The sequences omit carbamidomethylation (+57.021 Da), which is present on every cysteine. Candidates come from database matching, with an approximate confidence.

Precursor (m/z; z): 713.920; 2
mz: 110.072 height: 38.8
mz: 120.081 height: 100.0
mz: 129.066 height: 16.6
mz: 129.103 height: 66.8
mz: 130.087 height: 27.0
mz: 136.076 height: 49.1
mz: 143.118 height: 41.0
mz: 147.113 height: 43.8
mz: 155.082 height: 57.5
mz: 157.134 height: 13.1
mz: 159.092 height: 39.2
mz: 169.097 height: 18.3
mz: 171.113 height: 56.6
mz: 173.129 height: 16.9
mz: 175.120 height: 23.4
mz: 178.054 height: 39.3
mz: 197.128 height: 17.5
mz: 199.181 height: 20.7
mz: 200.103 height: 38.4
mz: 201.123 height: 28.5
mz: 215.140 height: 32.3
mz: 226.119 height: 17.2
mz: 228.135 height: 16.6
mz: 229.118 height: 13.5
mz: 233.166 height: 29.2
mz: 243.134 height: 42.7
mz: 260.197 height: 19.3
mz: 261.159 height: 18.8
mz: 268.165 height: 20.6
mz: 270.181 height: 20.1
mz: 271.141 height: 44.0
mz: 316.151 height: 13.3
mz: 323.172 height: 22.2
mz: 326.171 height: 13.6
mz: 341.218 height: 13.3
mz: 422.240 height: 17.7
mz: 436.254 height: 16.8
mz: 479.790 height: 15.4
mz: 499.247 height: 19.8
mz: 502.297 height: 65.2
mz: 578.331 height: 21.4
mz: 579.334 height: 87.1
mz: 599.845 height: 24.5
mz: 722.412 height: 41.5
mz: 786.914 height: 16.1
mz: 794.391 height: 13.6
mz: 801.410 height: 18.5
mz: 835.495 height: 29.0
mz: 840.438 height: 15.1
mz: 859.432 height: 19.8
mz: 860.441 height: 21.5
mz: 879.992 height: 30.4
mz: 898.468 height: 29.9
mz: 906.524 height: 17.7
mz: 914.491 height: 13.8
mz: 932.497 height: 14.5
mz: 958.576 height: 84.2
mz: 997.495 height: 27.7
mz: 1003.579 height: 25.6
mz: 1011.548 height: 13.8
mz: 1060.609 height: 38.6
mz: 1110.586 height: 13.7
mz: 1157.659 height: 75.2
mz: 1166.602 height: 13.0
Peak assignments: 147.113 (y(1)), 260.197 (y(2)), 722.412 (y(6)), 835.495 (y(7)), 906.524 (y(8)), 1003.579 (y(9)), 502.297 (y(9)^2+), 1060.609 (y(10)), 1157.659 (y(11)), 579.334 (y(11)^2+), 171.113 (b(2)), 270.181 (b(3)), 129.103 (y(1)-H2O), 130.087 (y(1)-NH3), 143.118 (a(2)), 226.119 (int GPA), 323.172 (int PGPA), 436.254 (int PGPAI), 136.076 (Imm-Y)
Top candidate: GIVPGPAIYDAIIK, probability 0.99
Modifications: none
Monoisotopic mass: 1425.8232 Da
Backbone bonds with an ion: 9 of 13
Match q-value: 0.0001
Protein: Leucine-rich PPR motif-containing protein, mitochondrial (lrpprc, A0A8N1TT16)
Protein positions: 1103-1116
Organism: Danio rerio
Order taken from the database: G1-I2, Y9-I12

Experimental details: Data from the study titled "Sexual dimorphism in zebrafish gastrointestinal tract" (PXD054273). Sample from Danio rerio. The sample: material: gastrointestinal tract. Protein cleavage by trypsin. Fragmentation: HCD; instrument: Q Exactive HF.